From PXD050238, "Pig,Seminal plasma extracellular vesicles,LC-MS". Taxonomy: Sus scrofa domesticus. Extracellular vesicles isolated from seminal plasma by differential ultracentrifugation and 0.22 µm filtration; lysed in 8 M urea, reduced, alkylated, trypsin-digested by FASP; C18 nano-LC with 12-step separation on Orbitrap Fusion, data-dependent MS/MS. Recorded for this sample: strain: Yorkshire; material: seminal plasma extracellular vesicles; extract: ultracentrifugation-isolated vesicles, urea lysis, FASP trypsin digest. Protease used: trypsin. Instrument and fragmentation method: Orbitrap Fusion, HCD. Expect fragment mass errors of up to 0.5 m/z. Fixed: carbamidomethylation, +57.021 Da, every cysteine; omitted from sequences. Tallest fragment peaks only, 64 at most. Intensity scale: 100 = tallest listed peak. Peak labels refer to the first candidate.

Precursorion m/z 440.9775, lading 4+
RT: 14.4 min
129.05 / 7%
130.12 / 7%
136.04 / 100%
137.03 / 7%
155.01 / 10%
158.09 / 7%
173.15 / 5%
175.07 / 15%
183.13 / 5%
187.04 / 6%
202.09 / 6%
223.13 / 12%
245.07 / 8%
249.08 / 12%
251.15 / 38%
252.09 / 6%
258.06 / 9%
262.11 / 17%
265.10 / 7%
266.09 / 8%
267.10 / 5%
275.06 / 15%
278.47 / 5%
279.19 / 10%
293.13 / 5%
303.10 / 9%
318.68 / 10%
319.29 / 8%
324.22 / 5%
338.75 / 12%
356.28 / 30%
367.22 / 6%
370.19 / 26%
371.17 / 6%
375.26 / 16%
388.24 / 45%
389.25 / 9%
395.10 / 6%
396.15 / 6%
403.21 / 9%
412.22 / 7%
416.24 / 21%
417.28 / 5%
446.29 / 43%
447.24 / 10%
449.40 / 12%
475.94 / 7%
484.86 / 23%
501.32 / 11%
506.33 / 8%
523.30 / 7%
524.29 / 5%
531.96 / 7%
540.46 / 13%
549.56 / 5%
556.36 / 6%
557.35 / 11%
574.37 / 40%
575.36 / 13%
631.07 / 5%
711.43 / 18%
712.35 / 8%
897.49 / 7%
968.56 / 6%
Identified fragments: [(175.07, "y1"), (262.11, "y2"), (375.26, "y3"), (446.29, "y4"), (574.37, "y5"), (711.43, "y6"), (356.28, "y6²⁺"), (897.49, "y8"), (449.40, "y8²⁺"), (968.56, "y9"), (484.86, "y9²⁺"), (631.07, "y11²⁺"), (251.15, "b2"), (388.24, "b3"), (501.32, "b4"), (158.09, "y1-NH3"), (245.07, "y2-NH3"), (556.36, "y5-H2O"), (557.35, "y5-NH3"), (540.46, "y10-H2O²⁺"), (370.19, "b3-H2O"), (223.13, "a2"), (136.04, "imm Y"), (371.17, "b3-H2O isotope"), (389.25, "b3 isotope"), (447.24, "y4 isotope"), (575.36, "y5 isotope"), (712.35, "y6 isotope")]
Proposed peptides:
* LHHLYEAGEHQALSR: secure, 99%
Mass error: +3.1 ppm; Explained intensity: 67%; Measured neutral mass: 1759.881 Da; Order not fixed by the main ion series: L1-H2, Y5-E6, G8-E9